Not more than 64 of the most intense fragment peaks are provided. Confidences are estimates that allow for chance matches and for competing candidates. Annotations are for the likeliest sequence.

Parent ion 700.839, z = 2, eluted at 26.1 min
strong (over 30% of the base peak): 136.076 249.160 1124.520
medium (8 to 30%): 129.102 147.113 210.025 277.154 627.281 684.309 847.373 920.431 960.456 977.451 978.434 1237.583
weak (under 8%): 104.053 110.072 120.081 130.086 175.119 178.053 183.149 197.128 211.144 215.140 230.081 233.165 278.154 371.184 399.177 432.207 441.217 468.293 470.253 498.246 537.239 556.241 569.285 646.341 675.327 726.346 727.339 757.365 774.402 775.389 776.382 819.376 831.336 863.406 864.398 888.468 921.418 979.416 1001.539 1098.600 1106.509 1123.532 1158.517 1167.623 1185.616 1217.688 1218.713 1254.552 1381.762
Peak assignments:
immonium M 104.053
immonium H 110.072
immonium F 120.081
y(1)-H2O 129.102
y(1)-NH3 130.086
immonium Y 136.076
y(1) 147.113
a(2) 249.160
b(2) 277.154
y(2) 278.154
FGGH internal 399.177
y(7) 2+ 432.207
y(3) 441.217
y(4) 556.241
y(5) 627.281
b(6) 675.327
y(6) 726.346
y(7) 863.406
y(8) 920.431
b(9) 960.456
y(9) 977.451
y(10)-H2O 1106.509
b(10) 1123.532
y(10) 1124.520
b(11) 1254.552
Match: YIFGGHVADYMK
ID confidence: confident
Also possible: n/a
PTMs: none | Monoisotopic mass: 1399.6595 Da | Share of listed intensity explained: 70% | Backbone bonds with an ion: 10 of 11 | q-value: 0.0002 | Protein's organism: Acanthamoeba castellanii | Observed mass: 1399.663 Da

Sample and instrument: Sample from Acanthamoeba castellanii str. Neff. Sample details: strain: Neff; material: purified mature cyst walls. Digestion was done with trypsin.